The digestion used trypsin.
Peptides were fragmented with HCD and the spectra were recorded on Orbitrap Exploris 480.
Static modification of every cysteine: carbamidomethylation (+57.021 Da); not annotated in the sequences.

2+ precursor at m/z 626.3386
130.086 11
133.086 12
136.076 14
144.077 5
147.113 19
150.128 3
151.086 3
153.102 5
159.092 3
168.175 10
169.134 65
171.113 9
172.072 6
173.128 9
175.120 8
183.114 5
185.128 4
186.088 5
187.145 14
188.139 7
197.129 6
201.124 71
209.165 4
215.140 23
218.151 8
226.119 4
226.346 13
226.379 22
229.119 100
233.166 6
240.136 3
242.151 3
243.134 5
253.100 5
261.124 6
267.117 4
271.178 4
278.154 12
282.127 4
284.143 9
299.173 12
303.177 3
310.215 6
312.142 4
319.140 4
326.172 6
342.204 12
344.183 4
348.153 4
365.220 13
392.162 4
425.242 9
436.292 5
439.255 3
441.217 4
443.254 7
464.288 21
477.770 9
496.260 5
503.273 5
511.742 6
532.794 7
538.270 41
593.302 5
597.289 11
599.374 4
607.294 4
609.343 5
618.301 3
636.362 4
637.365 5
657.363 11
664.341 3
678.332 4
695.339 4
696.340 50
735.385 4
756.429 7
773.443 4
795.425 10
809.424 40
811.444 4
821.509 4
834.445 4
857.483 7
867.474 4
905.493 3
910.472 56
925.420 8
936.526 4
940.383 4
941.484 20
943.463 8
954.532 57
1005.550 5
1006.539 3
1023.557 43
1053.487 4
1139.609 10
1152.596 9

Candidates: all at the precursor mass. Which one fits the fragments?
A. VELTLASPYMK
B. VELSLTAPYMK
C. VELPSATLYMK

A
Per candidate, the matched b and y ions number 12 for A, 10 for B and 10 for C.

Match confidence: near certain, 99%
Fragment ions:
ion	m/z
b2	229.12
a2	201.12
y8	910.47
y6	696.34
y9	1023.56
y4	538.27
y7	809.42
internal LT	215.14
y1	147.11
Imm-Y	136.08
internal LT-CO	187.15
b3	342.20
y2	278.15
y1-NH3	130.09
b4-H2O	425.24
y10	1152.60
b4	443.25
internal LT-H2O	197.13
y2-NH3	261.12
internal ELT-H2O	326.17
internal EL	243.13
y9-H2O++	503.27
y9-H2O	1005.55
internal SPY	348.15
internal LA	185.13
internal PYM	392.16
internal ELT	344.18
y6-H2O	678.33
y3	441.22
y5-H2O	607.29
y9-NH3	1006.54
Likely co-fragmented peptide: IGQPTVSYFLK (2+, m/z 626.85): b2 171.11, b3 299.17, y5 657.36, y6 756.43, y7 857.48, y8 954.53, y10 1139.61